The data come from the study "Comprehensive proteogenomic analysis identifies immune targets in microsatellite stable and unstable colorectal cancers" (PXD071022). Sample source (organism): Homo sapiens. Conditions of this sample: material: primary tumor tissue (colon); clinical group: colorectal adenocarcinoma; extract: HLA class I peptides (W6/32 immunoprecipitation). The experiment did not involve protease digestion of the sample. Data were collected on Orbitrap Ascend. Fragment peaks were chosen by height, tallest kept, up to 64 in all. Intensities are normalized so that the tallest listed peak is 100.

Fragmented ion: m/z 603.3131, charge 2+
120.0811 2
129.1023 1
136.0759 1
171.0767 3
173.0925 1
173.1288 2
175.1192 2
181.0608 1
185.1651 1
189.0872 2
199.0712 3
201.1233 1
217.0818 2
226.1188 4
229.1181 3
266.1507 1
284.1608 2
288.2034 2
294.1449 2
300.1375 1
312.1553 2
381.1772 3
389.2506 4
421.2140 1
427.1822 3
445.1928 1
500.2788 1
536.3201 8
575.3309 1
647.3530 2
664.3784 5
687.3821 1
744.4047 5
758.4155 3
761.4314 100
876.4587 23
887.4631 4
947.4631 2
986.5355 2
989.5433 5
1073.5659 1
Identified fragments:
y1 +R: 175.1192
y2 +I: 288.2034
y3 +T: 389.2506
y4 +F: 536.3201
y5 +Q: 664.3784
y6 +P: 761.4314
y7 +D: 876.4587
y8 +I: 989.5433
b2 +ES: 217.0818
b4 +ID: 445.1928
y5-NH3: 647.3530
y6-NH3: 744.4047
b2-H2O: 199.0712
b3-H2O: 312.1553
b4-H2O: 427.1822
a2: 189.0872
internal SI-CO: 173.1288
internal SI: 201.1233
internal PQ: 226.1188
internal ID: 229.1181
Imm-F: 120.0811
Potential peptides:
  ESIDPQFTIR | 0.99
Modifications: none
Formula: C53H84N14O18
Precursor mass error: +2.4 ppm
Explained intensity: 83%
Backbone bonds with an ion: 8 of 9
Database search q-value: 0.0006
Observed mass: 1204.612 Da